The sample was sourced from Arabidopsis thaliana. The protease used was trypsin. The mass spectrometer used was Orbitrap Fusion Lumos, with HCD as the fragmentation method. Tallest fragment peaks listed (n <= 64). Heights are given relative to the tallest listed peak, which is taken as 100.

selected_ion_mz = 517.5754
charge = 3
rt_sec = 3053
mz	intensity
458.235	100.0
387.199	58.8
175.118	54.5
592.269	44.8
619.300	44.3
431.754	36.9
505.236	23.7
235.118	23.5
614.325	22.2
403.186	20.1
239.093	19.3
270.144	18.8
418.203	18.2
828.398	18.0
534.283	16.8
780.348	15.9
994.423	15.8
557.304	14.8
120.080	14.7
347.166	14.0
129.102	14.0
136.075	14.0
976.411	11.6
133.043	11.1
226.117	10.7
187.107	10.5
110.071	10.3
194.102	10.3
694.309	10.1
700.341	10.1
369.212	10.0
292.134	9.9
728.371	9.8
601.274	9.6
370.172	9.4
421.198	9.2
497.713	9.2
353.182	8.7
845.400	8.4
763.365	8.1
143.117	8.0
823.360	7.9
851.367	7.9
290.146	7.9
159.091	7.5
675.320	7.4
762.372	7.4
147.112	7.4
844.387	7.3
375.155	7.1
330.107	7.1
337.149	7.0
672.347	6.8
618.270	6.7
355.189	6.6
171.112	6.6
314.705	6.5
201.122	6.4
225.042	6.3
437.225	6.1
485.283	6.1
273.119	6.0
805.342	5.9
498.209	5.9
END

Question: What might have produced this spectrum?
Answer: HPWIC(cam)ENGVAPDR
Confidence: 99%
Other possibilities: n/a

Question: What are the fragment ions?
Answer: y(4)+ (458.235) | y(3)+ (387.199) | y(1)+ (175.118) | b(2)+ (235.118) | y(6)+ (614.325) | b(3)-H2O+ (403.186) | b(4)+ (534.283) | b(8)+ (994.423) | y(5)+ (557.304) | b(8)-H2O+ (976.411) | immonium C(cam) (133.043) | immonium H (110.071) | y(3)++ (194.102) | b(5)+ (694.309) | y(7)+ (728.371) | y(3)-NH3+ (370.172) | b(3)+ (421.198) | b(8)++ (497.713) | internal-VA-CO (143.117) | b(6)+ (823.360) | y(2)+ (290.146) | immonium W (159.091) | internal-VA (171.112) | y(2)-NH3+ (273.119) | b(6)-H2O+ (805.342)

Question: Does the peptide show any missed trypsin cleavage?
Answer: It has none.

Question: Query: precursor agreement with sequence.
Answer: Error in ppm: -3.4 (calculated m/z 517.5771).